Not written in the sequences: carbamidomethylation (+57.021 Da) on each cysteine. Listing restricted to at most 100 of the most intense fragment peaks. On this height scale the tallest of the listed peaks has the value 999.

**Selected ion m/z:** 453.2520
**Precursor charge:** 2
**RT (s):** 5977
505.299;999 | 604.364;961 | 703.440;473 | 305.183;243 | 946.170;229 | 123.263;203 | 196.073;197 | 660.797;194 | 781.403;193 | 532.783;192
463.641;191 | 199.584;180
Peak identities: 305.183: y3, 505.299: y5, 604.364: y6, 703.440: y7
Match: SDVVSLASK
Reliability: near certain
PTMs: none | Formula: C38H68N10O15 | Precursor error: +3.2 ppm | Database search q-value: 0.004 | Protein's organism: Rattus norvegicus | Observed mass: 904.489 Da | Cleavage: one end was not made by the enzyme | Residues the ladder does not order: S1-D2, S5-L6, A7-K9

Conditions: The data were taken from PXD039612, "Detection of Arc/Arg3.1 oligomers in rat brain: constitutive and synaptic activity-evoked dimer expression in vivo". The material is from Rattus norvegicus. Enzyme used for proteolysis: trypsin. Mass spectrometer: Orbitrap Exploris 480. Fragmentation method: HCD.